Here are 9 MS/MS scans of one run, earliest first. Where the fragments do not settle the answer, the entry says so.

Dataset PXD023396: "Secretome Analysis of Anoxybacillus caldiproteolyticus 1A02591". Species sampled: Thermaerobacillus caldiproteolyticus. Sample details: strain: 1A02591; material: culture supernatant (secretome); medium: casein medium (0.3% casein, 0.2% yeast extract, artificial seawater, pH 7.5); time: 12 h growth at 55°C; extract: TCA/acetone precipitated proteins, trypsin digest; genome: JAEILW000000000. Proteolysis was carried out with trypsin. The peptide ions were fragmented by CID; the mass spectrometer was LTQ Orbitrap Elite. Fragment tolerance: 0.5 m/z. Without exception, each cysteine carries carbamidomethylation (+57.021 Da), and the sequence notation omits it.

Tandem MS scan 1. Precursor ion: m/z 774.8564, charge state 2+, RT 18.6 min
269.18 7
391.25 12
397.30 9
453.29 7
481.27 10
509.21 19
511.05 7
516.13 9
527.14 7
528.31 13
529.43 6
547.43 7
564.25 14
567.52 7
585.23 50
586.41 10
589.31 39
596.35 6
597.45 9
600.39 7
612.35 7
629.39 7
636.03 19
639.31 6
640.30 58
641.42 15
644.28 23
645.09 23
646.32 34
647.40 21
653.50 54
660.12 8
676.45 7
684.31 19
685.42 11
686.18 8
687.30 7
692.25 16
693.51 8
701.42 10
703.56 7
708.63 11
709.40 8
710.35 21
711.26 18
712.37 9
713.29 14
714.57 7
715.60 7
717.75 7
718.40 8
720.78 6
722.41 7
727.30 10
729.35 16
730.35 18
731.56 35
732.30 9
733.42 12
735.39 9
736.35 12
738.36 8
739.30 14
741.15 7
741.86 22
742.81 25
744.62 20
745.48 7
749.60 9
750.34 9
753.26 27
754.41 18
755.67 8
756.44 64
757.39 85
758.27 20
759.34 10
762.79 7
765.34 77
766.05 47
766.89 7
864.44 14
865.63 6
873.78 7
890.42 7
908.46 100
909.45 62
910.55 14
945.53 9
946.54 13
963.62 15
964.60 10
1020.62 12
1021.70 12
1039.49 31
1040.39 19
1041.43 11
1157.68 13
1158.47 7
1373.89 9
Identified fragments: y3 +SER at 391.25, y4 +H at 528.31, y5 +G at 585.23, y6 +V at 684.31, y8 +HS at 908.46, y9 +M at 1039.49, y11(2+) +EH at 653.50, y12(2+) +E at 717.75, b4 at 509.21, b5 +M at 640.30, b7 +HS at 864.44, y8-H2O at 890.42, a4 at 481.27, a5 at 612.35, parent-H2O(2+) at 765.34, y5 iso1 at 586.41, b5 iso1 at 641.42, y6 iso1 at 685.42, b7 iso1 at 865.63, y8 iso1 at 909.45, y9 iso1 at 1040.39
Candidate: IEEHMHSVGHSER via the M+1 peak (confident, 99%)
Matched intensity: 35%
Bonds covered: 8 of 12
Protein's organism: Thermaerobacillus caldiproteolyticus

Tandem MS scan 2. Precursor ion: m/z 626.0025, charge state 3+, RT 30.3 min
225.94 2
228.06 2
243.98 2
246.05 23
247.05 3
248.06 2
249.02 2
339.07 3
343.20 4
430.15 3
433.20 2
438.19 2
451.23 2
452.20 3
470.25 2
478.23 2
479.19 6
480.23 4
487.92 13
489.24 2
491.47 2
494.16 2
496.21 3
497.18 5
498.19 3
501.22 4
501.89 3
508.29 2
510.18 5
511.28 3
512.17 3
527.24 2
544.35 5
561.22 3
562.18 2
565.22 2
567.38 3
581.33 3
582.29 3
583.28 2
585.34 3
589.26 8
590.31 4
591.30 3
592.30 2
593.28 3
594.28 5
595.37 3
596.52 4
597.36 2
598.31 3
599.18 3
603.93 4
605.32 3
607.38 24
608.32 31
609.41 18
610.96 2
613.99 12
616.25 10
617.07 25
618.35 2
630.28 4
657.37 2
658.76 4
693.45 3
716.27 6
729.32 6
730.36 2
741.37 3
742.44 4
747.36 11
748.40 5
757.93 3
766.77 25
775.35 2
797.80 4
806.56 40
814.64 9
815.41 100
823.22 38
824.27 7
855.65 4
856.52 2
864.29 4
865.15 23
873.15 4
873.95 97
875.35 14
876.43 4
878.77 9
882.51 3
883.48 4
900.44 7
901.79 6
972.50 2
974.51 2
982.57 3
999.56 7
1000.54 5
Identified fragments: y2 +VK at 246.05, y4 +QD at 489.24, y5 +E at 618.35, y6 +E at 747.36, y7 +K at 875.35, y8 +V at 974.51, y8(2+) at 487.92, y13(2+) at 766.77, y14(2+) +I at 823.22, b6 at 657.37, b8 +NE at 900.44, b9 +V at 999.56, y6-H2O at 729.32, b14(2+) or y14-NH3(2+) at 814.64, y6-H2O iso1 at 730.36, y7 iso1 at 876.43, b9 iso1 at 1000.54
Candidate: KTITNVNEVKEEQDVK via the M+2 peak (probable, 95%)
Matched intensity: 22%
Bonds covered: 9 of 15
Protein's organism: Thermaerobacillus caldiproteolyticus

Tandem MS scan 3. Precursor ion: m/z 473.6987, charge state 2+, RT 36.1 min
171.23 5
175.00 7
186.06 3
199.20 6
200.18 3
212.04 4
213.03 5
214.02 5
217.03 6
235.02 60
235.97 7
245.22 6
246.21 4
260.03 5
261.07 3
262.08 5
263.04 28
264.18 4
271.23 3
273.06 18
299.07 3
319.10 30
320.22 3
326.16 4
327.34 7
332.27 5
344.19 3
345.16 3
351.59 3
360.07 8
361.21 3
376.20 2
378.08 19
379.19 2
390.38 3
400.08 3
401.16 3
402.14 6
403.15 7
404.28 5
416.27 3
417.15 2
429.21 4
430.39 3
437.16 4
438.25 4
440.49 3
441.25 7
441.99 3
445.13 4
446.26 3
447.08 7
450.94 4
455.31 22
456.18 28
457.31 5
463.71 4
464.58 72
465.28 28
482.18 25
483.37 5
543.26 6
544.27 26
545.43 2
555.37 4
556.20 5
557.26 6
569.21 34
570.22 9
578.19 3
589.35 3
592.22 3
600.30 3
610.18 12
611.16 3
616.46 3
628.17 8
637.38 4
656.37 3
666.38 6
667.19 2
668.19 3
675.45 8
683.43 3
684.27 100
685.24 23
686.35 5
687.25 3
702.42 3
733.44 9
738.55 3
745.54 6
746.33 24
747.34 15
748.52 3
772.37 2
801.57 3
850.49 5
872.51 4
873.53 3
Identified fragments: y1 +R at 175.00, y2 +S at 262.08, y3 +G at 319.10, y4 +Y at 482.18, y5 +S at 569.21, y6 +N(+0.98) at 684.27, b2 +DF at 263.04, b3 +N(+0.98) at 378.08, b5 +SY at 628.17, b6 +G at 685.24, b3-H2O at 360.07, b4-H2O at 447.08, b5-H2O at 610.18, b6-NH3 at 668.19, a2 at 235.02, parent-H2O(2+) at 464.58, b3 iso1 at 379.19, y4 iso1 at 483.37, y5 iso1 at 570.22, b6 iso1 at 686.35
Candidate: DFN(+0.98)SYGSR (confident, 99%)
Matched intensity: 50%
Bonds covered: 6 of 7
Protein's organism: Thermaerobacillus caldiproteolyticus

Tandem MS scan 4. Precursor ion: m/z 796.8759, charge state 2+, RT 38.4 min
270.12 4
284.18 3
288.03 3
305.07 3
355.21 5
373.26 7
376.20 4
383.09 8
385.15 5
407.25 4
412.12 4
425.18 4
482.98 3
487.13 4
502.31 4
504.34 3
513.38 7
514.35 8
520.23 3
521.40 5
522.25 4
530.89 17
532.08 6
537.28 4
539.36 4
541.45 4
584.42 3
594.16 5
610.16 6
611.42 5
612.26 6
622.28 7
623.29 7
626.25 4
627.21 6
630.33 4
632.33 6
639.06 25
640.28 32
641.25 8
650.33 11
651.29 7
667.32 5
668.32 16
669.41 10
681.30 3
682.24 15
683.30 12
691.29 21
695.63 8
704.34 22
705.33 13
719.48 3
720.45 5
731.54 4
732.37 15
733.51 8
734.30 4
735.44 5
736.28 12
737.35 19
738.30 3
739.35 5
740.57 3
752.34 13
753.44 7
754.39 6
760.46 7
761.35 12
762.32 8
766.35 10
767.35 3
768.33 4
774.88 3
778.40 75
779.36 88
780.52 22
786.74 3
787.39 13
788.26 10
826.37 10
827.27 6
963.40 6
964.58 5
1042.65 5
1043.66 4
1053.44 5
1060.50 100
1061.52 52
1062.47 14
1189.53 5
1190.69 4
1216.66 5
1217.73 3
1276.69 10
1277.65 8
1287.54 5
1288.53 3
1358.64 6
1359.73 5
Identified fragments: y3 +ASK at 305.07, y4 +A at 376.20, y5 +Y at 539.36, y7 +EA at 739.35, y8 +S at 826.37, y9 +H at 963.40, y10 +P at 1060.50, y10(2+) at 530.89, y11 +E at 1189.53, y12 +S at 1276.69, y12(2+) at 639.06, y13(2+) +M at 704.34, y14(2+) +L at 761.35, b7 at 766.35, b10 +SEA at 1053.44, b11 +Y at 1216.66, b12 +A at 1287.54, b13 +A at 1358.64, b4-H2O at 385.15, b5-H2O at 514.35, b6-H2O at 611.42, a5 at 504.34, parent-H2O(2+) at 787.39, b7 iso1 at 767.35, y8 iso1 at 827.27, y10 iso1 at 1061.52, y11 iso1 at 1190.69, b11 iso1 at 1217.73, y12 iso1 at 1277.65, b12 iso1 at 1288.53, b13 iso1 at 1359.73
Candidate: ALMSEPHSEAYAASK via the M+1 peak (confident, 99%)
Matched intensity: 36%
Bonds covered: 12 of 14
Protein's organism: Thermaerobacillus caldiproteolyticus

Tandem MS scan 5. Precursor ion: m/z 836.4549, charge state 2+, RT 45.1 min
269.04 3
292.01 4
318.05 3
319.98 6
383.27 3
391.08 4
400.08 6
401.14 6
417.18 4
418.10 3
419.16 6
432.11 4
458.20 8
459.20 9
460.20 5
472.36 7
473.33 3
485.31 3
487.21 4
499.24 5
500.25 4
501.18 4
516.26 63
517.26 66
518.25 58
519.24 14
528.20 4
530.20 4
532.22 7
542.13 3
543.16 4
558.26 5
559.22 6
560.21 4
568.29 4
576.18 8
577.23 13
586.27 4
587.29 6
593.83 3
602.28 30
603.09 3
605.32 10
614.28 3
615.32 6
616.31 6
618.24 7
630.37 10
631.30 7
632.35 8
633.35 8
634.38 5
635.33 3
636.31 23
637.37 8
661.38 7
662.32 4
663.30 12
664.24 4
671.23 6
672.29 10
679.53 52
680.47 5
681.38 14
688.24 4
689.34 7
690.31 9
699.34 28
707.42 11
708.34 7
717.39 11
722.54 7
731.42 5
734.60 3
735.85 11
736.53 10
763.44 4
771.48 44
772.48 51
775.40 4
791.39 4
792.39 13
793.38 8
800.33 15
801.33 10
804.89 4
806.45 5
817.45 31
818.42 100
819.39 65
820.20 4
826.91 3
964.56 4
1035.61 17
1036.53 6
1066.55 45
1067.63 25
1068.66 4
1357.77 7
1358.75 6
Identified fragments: y6 at 636.31, y7 +A at 707.42, y8 +V at 806.45, y10 +PY at 1066.55, y11(2+) +H at 602.28, y13 +PG at 1357.77, y13(2+) at 679.53, y14(2+) +L at 735.85, b6 at 605.32, b9 +PYV at 964.56, b10 +A at 1035.61, y7-H2O at 689.34, y7-NH3 at 690.31, b6-H2O at 587.29, a4 at 383.27, a6 at 577.23, y6 iso1 at 637.37, b10 iso1 at 1036.53, y10 iso1 at 1067.63, y13 iso1 at 1358.75
Candidate: TVLPGHPYVAPPTHGK via the M+1 peak (confident, 99%)
Matched intensity: 24%
Bonds covered: 7 of 15
Protein's organism: Thermaerobacillus caldiproteolyticus

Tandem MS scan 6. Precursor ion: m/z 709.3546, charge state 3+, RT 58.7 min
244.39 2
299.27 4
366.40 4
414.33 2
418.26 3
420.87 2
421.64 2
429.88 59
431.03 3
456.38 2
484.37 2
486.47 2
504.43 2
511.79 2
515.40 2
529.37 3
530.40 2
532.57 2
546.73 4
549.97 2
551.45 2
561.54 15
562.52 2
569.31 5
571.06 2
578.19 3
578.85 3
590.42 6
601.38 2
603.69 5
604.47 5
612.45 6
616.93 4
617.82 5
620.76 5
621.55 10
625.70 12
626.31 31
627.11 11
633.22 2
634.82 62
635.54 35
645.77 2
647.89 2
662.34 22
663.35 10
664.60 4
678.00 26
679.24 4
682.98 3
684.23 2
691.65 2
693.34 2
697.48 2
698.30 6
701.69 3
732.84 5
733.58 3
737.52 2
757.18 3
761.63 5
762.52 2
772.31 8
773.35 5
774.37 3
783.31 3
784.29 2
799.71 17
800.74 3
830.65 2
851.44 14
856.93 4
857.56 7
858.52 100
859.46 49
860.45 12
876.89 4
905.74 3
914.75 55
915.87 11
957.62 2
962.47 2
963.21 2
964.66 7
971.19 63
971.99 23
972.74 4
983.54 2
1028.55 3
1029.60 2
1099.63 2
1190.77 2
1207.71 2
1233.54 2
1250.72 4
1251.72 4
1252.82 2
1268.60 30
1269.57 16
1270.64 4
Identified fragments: y5 at 561.54, y6 +T at 662.34, y8 +PV at 858.52, y8(2+) at 429.88, y10 +GI at 1028.55, y13(2+) +PNN(+0.98) at 678.00, y15(2+) +SR at 799.71, y16(2+) +D at 856.93, y17(2+) +D at 914.75, y18(2+) +L at 971.19, b3 +GQL at 299.27, b5 +DD at 529.37, b7 +SR at 772.31, b12 at 1268.60, b12(2+) at 634.82, b14(2+) +PV at 732.84, b8-H2O at 851.44, b12-H2O(2+) at 625.70, y5 iso1 at 562.52, y6 iso1 at 663.35, b7 iso1 at 773.35, y8 iso1 at 859.46, y10 iso1 at 1029.60, b12 iso1 at 1269.57
Candidate: GQLDDSRPNN(+0.98)GIPVTGESIR (likely, 70%)

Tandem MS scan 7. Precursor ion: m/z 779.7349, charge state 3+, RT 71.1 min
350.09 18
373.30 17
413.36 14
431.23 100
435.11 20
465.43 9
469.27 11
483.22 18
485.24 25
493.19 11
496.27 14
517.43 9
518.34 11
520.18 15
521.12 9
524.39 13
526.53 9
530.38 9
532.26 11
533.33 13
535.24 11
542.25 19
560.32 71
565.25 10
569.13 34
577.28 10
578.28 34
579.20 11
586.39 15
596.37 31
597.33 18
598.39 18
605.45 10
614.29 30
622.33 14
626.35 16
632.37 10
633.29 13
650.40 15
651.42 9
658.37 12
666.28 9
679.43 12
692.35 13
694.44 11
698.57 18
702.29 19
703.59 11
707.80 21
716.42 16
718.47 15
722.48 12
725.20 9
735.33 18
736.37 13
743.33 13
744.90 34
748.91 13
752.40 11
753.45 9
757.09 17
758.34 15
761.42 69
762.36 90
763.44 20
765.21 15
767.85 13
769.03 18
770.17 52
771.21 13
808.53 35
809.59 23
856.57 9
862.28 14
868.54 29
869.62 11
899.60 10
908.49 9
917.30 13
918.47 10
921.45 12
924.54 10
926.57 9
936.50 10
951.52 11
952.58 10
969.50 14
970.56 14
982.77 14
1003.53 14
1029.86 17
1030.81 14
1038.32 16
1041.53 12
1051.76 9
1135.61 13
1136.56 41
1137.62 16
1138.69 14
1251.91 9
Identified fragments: y6 at 658.37, y8 +PI at 868.54, y9 +T at 969.50, y16(2+) at 862.28, y18(2+) +IQ at 982.77, b3 +MIQ at 373.30, b5 +IQ at 614.29, b8 +HSI at 951.52, b16(2+) at 908.49, b5-H2O at 596.37, y11(2+) or a5 at 586.39, y8 iso1 at 869.62
Candidate: MIQIQHSIVDSDTPIHSSLSK via the M+1 peak (probable, 95%) or MIQIQ(+0.98)HSIVDSDTPIHSSLSK (unlikely, 5%)
Matched intensity: 11%
Bonds covered: 7 of 20
Protein's organism: Thermaerobacillus caldiproteolyticus

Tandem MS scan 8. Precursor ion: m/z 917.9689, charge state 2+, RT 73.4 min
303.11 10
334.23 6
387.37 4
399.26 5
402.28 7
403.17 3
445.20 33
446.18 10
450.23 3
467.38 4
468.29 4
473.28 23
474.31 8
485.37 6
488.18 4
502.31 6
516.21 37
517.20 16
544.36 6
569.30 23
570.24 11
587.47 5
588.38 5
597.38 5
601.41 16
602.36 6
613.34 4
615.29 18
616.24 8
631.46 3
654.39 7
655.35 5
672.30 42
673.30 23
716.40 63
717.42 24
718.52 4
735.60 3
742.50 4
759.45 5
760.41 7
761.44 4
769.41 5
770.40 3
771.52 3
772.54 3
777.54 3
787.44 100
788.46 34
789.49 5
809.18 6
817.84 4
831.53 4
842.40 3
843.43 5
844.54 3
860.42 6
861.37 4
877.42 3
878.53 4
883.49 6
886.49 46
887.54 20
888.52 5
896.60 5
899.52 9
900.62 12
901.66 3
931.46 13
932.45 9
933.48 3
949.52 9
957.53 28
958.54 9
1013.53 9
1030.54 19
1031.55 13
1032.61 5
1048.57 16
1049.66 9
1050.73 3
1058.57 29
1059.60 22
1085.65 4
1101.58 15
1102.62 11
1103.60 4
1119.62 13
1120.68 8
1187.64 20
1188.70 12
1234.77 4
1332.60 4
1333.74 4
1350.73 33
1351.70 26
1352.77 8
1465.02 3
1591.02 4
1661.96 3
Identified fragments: y4 at 473.28, y5 +A at 544.36, y6 +G at 601.41, y7 +N(+0.98) at 716.40, y8 +A at 787.44, y9 +V at 886.49, y10 +A at 957.53, y11 +T at 1058.57, y12 +E at 1187.64, y13 +Y at 1350.73, b5 at 485.37, b7 +YE at 777.54, b8 +T at 878.53, b9 +A at 949.52, b10 +V at 1048.57, b11 +A at 1119.62, b12 +N(+0.98) at 1234.77, y8-H2O at 769.41, y13-H2O at 1332.60, b5-H2O at 467.38, b5-NH3 at 468.29, b6-NH3 at 631.46, b7-H2O at 759.45, b7-NH3 at 760.41, b8-H2O at 860.42, b9-H2O at 931.46, b10-H2O at 1030.54, b11-H2O at 1101.58, y4 iso1 at 474.31, y6 iso1 at 602.36, y7 iso1 at 717.42, b7-NH3 iso1 at 761.44, y8 iso1 at 788.46, y9 iso1 at 887.54, y10 iso1 at 958.54, b10 iso1 at 1049.66, y11 iso1 at 1059.60, b11-H2O iso1 at 1102.62, b11 iso1 at 1120.68, y12 iso1 at 1188.70, y13 iso1 at 1351.70
Candidate: TVGNIYETAVAN(+0.98)GANIAR (confident, 98%)
Matched intensity: 60%
Bonds covered: 10 of 17
Protein's organism: Thermaerobacillus caldiproteolyticus

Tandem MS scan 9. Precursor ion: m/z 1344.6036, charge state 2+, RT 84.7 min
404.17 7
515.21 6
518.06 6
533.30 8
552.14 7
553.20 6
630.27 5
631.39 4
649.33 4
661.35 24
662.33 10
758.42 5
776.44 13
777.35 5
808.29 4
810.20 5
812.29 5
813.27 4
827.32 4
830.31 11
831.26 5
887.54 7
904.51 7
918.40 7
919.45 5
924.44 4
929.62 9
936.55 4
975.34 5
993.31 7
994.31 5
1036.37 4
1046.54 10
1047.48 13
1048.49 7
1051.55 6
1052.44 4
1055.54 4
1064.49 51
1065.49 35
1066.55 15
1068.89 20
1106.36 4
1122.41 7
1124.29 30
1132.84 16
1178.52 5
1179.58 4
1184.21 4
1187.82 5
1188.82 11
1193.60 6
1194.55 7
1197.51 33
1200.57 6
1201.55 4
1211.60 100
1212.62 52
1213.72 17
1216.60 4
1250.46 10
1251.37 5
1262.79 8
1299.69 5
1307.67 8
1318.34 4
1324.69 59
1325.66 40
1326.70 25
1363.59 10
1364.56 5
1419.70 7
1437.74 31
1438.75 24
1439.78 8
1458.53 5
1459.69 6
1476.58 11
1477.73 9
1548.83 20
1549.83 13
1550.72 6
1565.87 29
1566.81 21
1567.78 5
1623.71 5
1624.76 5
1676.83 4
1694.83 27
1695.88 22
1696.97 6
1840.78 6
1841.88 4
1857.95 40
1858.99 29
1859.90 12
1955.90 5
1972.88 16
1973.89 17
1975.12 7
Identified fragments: y4 at 404.17, y5 +E at 533.30, y6 +K at 661.35, y7 +D at 776.44, y8 +Q at 904.51, y9 +C at 1064.49, y10 +F at 1211.60, y11 +L at 1324.69, y12 +L at 1437.74, y13 +Q at 1565.87, y14 +E at 1694.83, y15 +Y at 1857.95, y15(2+) at 929.62, y16 +D at 1972.88, y18(2+) +QY at 1132.84, y19(2+) +E at 1197.51, b4 at 552.14, b6 +YD at 830.31, b7 +Y at 993.31, b8 +E at 1122.41, b9 +Q at 1250.46, b10 +L at 1363.59, b11 +L at 1476.58, b12 +F at 1623.71, y5-H2O at 515.21, y7-H2O at 758.42, y8-NH3 at 887.54, y9-H2O at 1046.54, y9-NH3 at 1047.48, y10-H2O at 1193.60, y10-NH3 at 1194.55, y11-NH3 at 1307.67, y12-H2O at 1419.70, y13-NH3 at 1548.83, y14-H2O at 1676.83, y15-NH3 at 1840.78, y16-NH3 at 1955.90, b6-H2O at 812.29, b7-H2O at 975.34, b11-H2O at 1458.53, b11-NH3 at 1459.69, y17(2+) or b16-H2O(2+) at 1068.89, y6 iso1 at 662.33, y7 iso1 at 777.35, b6 iso1 at 831.26, b7 iso1 at 994.31, y9-NH3 iso1 at 1048.49, y9 iso1 at 1065.49, y10 iso1 at 1212.62, b9 iso1 at 1251.37, y11 iso1 at 1325.66, b10 iso1 at 1364.56, y12 iso1 at 1438.75, b11 iso1 at 1477.73, y13-NH3 iso1 at 1549.83, y13 iso1 at 1566.81, b12 iso1 at 1624.76, y14 iso1 at 1695.88, y15-NH3 iso1 at 1841.88, y15 iso1 at 1858.99, y16 iso1 at 1973.89
Candidate: YMEQYDYEQLLFCQDKESGLK via the M+1 peak (confident, 99%)
Matched intensity: 78%
Bonds covered: 16 of 20
Protein's organism: Thermaerobacillus caldiproteolyticus